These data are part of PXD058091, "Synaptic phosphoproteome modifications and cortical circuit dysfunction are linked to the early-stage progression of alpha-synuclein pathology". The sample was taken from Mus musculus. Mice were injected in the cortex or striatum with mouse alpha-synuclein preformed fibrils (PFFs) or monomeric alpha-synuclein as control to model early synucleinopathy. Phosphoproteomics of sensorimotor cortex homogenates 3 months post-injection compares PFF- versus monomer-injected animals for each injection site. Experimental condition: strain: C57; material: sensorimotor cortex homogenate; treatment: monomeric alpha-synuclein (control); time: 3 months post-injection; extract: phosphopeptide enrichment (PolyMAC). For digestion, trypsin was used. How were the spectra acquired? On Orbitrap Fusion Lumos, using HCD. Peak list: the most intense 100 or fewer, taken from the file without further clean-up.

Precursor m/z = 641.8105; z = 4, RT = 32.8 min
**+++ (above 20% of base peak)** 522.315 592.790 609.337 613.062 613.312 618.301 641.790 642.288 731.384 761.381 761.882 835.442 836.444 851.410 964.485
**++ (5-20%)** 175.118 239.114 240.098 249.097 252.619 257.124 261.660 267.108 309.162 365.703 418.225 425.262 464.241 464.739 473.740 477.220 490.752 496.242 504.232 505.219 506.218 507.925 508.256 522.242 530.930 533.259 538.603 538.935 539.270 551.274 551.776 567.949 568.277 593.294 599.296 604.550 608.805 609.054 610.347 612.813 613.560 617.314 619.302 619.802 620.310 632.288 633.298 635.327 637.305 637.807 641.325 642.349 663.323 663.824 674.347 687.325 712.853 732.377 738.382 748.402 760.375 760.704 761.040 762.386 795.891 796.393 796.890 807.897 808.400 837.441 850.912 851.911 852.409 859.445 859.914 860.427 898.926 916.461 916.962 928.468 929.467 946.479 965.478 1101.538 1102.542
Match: QQQHLLQS[Phospho]PVSHHEPESPHLR [99%]
Monoisotopic mass: 2563.2081 Da
Matched intensity: 56%
Cleavages seen: 14 of 20
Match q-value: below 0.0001
Taxon: Mus musculus
Measured neutral mass: 2563.213 Da
Fragment annotation:
175.118: y1
239.114: b2-H2O
240.098: b2-NH3
249.097: internal HE-H2O
252.619: b4-H2O++
257.124: b2
261.660: y4++
267.108: internal HE
309.162: b5-H2O++
365.703: b6-H2O++
418.225: y7++
425.262: y3
473.740: y8-H2O++
504.232: b4-H2O
505.219: b4-NH3
506.218: b4-NH3 isotope
507.925: y13+++
508.256: y13+++ isotope
522.242: b4
522.315: y4
551.274: y9++
551.776: y9++ isotope
617.314: precursor-H3PO4++++
618.301: b5-NH3
619.302: b5-NH3 isotope
620.310: b5-NH3 2nd isotope
635.327: b5
637.305: precursor-H2O++++
663.323: y11++
663.824: y11++ isotope
687.325: internal PVSHHE
712.853: y12++
731.384: b6-NH3
738.382: y6
748.402: b6
761.381: y13++
761.882: y13++ isotope
762.386: y13++ 2nd isotope
795.891: y14-H3PO4++
796.393: y14-H3PO4++ isotope
796.890: y14-H3PO4++ 2nd isotope
835.442: y7
836.444: y7 isotope
837.441: y7 2nd isotope
859.445: b7-NH3
859.914: y15-H3PO4++
916.461: y16-H3PO4++
916.962: y16-H3PO4++ isotope
946.479: y8-H2O
964.485: y8
1101.538: y9
1102.542: y9 isotope